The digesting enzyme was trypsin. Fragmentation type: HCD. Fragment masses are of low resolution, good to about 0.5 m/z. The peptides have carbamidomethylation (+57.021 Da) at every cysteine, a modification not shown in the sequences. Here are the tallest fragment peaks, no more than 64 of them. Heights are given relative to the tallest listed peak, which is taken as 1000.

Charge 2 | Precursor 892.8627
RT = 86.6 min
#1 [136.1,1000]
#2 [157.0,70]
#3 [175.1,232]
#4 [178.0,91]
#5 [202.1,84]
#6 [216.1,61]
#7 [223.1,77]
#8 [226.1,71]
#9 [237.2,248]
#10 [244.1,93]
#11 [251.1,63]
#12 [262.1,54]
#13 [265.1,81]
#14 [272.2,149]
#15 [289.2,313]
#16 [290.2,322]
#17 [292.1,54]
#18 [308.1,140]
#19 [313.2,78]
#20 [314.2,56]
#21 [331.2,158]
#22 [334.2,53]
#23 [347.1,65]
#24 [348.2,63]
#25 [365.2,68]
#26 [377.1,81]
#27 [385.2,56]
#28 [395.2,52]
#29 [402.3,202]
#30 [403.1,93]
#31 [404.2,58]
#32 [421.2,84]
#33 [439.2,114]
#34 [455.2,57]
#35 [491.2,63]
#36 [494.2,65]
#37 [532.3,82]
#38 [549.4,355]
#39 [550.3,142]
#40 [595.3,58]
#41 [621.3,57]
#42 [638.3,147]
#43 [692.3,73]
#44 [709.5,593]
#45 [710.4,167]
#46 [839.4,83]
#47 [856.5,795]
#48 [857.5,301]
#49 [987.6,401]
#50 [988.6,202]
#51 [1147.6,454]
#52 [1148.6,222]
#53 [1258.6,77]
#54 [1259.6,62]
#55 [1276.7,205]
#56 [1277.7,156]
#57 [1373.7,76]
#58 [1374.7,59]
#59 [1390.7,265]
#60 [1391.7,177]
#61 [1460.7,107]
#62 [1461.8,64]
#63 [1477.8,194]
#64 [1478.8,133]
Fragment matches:
mz,ion
175.1,y1
289.2,y2
402.3,y3
549.4,y4
709.5,y5
856.5,y6
987.6,y7
494.2,y7(2+)
1147.6,y8
1276.7,y9
1390.7,y10
1477.8,y11
308.1,b2
395.2,b3
638.3,b5
272.2,y2-NH3
385.2,y3-NH3
532.3,y4-NH3
692.3,y5-NH3
839.4,y6-NH3
1258.6,y9-H2O
1373.7,y10-NH3
1460.7,y11-NH3
290.2,b2-H2O
377.1,b3-H2O
491.2,b4-H2O
621.3,b5-NH3
136.1,Imm-Y
550.3,y4+i
710.4,y5+i
857.5,y6+i
988.6,y7+i
1148.6,y8+i
1277.7,y9+i
1374.7,y10-NH3+i
1391.7,y10+i
1461.8,y11-NH3+i
1478.8,y11+i
Suggested sequence: (carb)-TYSNECMFCFLNR, 85%
Error: -0.4 ppm
Explained intensity: 80%
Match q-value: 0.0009
Observed mass: 1783.711 Da
Residues the ladder does not order: T1-Y2